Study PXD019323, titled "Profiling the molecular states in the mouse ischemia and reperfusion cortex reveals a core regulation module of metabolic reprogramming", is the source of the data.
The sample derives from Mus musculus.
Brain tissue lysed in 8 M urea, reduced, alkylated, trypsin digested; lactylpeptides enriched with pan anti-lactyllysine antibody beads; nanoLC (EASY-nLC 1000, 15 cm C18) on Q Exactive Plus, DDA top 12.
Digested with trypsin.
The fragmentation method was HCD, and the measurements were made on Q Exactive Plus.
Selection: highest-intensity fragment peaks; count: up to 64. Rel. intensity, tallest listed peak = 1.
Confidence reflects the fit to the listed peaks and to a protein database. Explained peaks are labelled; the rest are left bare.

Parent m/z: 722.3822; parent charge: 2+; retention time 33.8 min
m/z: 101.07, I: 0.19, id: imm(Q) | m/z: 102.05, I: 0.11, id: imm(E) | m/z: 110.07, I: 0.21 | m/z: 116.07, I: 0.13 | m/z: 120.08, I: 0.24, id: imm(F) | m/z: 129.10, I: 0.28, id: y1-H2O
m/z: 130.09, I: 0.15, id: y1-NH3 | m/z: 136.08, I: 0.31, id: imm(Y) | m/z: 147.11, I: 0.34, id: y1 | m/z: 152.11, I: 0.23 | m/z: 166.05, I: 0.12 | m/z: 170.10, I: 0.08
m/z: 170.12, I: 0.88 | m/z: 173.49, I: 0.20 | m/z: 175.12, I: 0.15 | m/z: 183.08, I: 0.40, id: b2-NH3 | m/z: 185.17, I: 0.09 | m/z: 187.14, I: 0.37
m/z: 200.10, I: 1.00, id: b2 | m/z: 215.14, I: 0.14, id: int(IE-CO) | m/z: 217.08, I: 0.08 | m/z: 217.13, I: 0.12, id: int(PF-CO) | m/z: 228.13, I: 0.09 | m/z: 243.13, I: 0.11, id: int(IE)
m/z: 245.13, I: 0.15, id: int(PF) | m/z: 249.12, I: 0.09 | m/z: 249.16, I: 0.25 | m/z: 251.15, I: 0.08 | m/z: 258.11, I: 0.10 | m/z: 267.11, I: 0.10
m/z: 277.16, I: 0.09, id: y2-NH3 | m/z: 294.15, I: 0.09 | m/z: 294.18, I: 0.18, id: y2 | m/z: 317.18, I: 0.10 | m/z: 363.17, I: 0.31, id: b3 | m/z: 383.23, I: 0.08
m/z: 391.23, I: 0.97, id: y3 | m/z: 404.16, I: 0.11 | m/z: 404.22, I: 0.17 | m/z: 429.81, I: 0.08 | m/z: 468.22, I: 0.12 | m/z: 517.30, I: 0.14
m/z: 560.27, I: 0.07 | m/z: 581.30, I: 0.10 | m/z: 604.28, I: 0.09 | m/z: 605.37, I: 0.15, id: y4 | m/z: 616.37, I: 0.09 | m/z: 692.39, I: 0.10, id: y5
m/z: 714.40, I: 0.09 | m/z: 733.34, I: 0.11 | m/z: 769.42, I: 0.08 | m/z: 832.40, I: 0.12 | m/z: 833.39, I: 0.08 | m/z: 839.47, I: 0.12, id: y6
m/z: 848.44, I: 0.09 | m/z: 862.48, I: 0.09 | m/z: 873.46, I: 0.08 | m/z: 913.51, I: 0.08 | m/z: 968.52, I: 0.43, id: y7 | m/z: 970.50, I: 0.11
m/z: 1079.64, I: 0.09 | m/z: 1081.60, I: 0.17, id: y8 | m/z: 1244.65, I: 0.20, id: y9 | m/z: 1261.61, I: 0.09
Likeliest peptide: AQYIEFSK[hydroxyisobutyryl]PFK
Confidence: 90%
Modifications: hydroxyisobutyrylation on K8; Elemental formula: C70H102N14O19; Calculated monoisotopic mass: 1442.7446 Da; Precursor error: +3.7 ppm; Intensity explained: 53%; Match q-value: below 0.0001; Source protein: Glutamate receptor ionotropic, NMDA 1 (Grin1, P35438); Observed mass: 1442.750 Da; Order not shown by the fragments: A1-Q2